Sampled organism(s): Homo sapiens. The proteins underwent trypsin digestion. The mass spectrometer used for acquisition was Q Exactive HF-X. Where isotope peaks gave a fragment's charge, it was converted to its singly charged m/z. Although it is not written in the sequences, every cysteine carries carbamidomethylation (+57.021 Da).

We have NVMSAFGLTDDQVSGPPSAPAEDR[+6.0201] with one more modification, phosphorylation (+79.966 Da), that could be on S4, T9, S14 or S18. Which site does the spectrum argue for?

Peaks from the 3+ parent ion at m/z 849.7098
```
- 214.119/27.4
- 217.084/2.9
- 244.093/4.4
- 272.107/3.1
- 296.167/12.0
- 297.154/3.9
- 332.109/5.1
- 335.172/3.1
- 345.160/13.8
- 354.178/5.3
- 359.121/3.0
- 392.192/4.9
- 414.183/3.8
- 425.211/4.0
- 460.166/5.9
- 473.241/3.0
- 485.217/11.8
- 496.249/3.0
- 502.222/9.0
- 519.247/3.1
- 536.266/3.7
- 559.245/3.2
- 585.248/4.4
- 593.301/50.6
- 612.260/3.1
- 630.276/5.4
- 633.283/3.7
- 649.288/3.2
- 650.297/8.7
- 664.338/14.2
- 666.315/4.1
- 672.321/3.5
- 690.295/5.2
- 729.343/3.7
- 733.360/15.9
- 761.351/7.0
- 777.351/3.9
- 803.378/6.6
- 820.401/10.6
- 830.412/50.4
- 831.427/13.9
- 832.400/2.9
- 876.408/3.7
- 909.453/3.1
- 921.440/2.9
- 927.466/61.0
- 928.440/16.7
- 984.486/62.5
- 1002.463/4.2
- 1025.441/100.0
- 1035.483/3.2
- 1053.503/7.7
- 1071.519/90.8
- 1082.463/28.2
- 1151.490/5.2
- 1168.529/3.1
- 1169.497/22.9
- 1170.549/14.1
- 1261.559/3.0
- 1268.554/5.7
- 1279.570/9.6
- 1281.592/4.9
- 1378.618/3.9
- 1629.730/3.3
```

Judged by y9 at 1025.441 and y10 at 1082.463, the fit is to S18 and not to S14. The fragment evidence, y9 at 1025.441, y10 at 1082.463 and y11 at 1169.497, agrees with S18 but not with T9. There is a fit between y9 at 1025.441, y10 at 1082.463 and y11 at 1169.497 and S18, and none between y9 at 1025.441, y10 at 1082.463 and y11 at 1169.497 and S4. The location is S18: NVMSAFGLTDDQVSGPPS[+79.9663]APAEDR[+6.0201].

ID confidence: 0.99
Assignments:
| m/z | ion |
|---|---|
| 214.119 | b2 |
| 217.084 | int(TD) |
| 244.093 | int(DQ) |
| 296.167 | y2 |
| 297.154 | y5^2 |
| 332.109 | int(TDD) |
| 345.160 | b3 |
| 359.121 | int(DDQ) |
| 414.183 | b4-H2O |
| 425.211 | y3 |
| 460.166 | int(TDDQ) |
| 485.217 | b5-H2O |
| 496.249 | y4 |
| 536.266 | y11-H3PO4^2 |
| 585.248 | y11^2 |
| 593.301 | y5 |
| 650.297 | b6 |
| 664.338 | y6 |
| 690.295 | b7-NH3 |
| 733.360 | y7-H3PO4 |
| 803.378 | b8-NH3 |
| 820.401 | b8 |
| 830.412 | y8-H3PO4 |
| 921.440 | b9 |
| 927.466 | y9-H3PO4 |
| 984.486 | y10-H3PO4 |
| 1025.441 | y9 |
| 1071.519 | y11-H3PO4 |
| 1082.463 | y10 |
| 1151.490 | b11 |
| 1169.497 | y11 |
| 1261.559 | b12-H2O |
| 1268.554 | y12 |
| 1279.570 | b12 |
| 1378.618 | b13 |
| 1629.730 | y16-H3PO4 |